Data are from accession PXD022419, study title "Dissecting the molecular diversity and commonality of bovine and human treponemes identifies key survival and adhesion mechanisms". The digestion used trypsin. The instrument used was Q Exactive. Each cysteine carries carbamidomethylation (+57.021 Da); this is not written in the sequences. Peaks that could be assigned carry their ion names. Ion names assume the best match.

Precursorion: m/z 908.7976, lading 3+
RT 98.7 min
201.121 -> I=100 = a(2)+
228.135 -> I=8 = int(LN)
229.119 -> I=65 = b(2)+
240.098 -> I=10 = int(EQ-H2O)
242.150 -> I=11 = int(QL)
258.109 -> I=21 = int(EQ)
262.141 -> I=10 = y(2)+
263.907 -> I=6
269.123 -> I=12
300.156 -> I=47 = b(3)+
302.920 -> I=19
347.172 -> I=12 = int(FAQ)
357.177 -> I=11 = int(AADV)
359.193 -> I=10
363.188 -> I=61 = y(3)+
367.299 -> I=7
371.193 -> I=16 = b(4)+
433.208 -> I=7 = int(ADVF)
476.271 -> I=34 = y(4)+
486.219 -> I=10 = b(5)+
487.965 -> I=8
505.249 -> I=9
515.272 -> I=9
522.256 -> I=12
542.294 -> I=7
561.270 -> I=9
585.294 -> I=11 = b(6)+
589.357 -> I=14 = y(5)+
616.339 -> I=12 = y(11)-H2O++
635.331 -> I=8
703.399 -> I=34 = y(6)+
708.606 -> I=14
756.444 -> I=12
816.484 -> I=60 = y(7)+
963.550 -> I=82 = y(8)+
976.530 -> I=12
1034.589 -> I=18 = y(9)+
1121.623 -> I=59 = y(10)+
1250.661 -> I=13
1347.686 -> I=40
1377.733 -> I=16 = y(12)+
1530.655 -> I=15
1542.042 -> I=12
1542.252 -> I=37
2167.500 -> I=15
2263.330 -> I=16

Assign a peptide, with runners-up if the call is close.
DLAADVFAQLSSEQQSAFLNLITDK
Match probability: 0.99

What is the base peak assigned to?
m/z 201.121 is a(2)+: the first 2 residues (DL), charge 1+, minus CO.